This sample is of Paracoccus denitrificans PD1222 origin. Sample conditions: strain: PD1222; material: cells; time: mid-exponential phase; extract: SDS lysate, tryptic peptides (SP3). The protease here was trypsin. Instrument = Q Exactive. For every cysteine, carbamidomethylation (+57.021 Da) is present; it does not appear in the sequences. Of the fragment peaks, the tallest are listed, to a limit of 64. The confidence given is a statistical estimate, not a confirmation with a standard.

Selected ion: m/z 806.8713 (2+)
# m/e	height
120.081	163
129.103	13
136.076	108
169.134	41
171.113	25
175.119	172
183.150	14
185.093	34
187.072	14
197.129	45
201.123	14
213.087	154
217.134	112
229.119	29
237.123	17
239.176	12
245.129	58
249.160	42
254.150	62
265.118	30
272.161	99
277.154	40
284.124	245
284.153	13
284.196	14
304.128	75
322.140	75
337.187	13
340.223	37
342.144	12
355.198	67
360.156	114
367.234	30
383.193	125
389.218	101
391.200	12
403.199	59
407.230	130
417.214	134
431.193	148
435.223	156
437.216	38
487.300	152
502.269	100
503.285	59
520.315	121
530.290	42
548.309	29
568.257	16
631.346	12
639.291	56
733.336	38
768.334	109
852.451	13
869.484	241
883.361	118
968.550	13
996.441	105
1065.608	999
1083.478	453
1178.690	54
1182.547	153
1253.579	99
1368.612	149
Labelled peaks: 120.081 [imm. F] | 175.119 [y1+] | 217.134 [a2+] | 245.129 [b2+] | 284.124 [internal-PDA] | 342.144 [b3-H2O+] | 360.156 [b3+] | 383.193 [internal-PDAV] | 403.199 [a4+] | 431.193 [b4+] | 437.216 [y3+] | 568.257 [y4+] | 639.291 [y5+] | 733.336 [y13++] | 768.334 [y6+] | 883.361 [y7+] | 996.441 [y8+] | 1083.478 [y9+] | 1182.547 [y10+] | 1253.579 [y11+] | 1368.612 [y12+]
Proposed sequence: FPDAVSLDEAMFDR (confidence 99%)
Chemical formula: C71H105N17O24S; Theoretical neutral mass: 1611.7239 Da; Precursor error: +2.6 ppm; Matched intensity: 42%; Backbone bonds with an ion: 12 of 13; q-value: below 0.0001; Organism: Paracoccus denitrificans; Precursor neutral mass: 1611.728 Da; Order not shown by the fragments: F12-D13
Likely also present: LGTYIPVPGIDGAALR, charge 2, m/z 806.96; its peaks: 171.113 [b2+] | 272.161 [b3+] | 435.223 [b4+] | 487.300 [y5+] | 548.309 [b5+] | 869.484 [y9+] | 968.550 [y10+] | 1065.608 [y11+] | 1178.690 [y12+]